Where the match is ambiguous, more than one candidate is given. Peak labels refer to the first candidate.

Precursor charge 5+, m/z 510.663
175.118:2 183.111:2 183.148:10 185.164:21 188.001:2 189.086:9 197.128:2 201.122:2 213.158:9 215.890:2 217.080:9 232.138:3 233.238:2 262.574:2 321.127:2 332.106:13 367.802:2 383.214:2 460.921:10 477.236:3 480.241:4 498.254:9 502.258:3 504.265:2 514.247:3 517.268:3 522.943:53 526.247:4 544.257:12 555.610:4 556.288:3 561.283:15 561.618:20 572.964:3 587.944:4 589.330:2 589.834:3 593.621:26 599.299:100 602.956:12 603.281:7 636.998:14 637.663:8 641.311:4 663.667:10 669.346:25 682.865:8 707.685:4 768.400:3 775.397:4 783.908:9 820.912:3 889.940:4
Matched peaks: y1 = 175.118 | y2 = 232.138 | y11 3+ = 460.921 | y13 2+ = 783.908 | y13 3+ = 522.943 | y14 3+ = 561.283 | y15 3+ = 599.299 | y16 3+ = 636.998 | y17 3+ = 669.346 | y18 3+ = 707.685 | b2 = 213.158 | b5 = 544.257 | b6 = 641.311 | y10-NH3 2+ = 589.330 | y13-NH3 2+ = 775.397 | y15-NH3 2+ = 889.940 | b5-H2O = 526.247 | a2 = 185.164 | internal VT-H2O = 183.111 | internal SE-CO = 189.086 | internal VT = 201.122 | internal SE = 217.080 | internal SED = 332.106 | internal WHR = 480.241 | y14 3+ iso1 = 561.618 | y10-NH3 2+ iso1 = 589.834
Peptide candidates:
- LVSEDPINDGEWHRVTALREGR	90%
Mods: none
Monoisotopic mass: 2548.2782 Da
Explained intensity: 72%
Protein: Basement membrane-specific heparan sulfate proteoglycan core protein (HSPG2, P98160)
Residues: 4282-4303
Species: Homo sapiens
Observed mass: 2548.279 Da
Order taken from the database: L1-V2, S3-E4, G10-E11, W12-E20

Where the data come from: The origin of the sample is Homo sapiens. Sample details: material: urine; method: MStern blot, Q Exactive, 75 min gradient, DDA. enzyme=trypsin. Precursor fragmentation: HCD.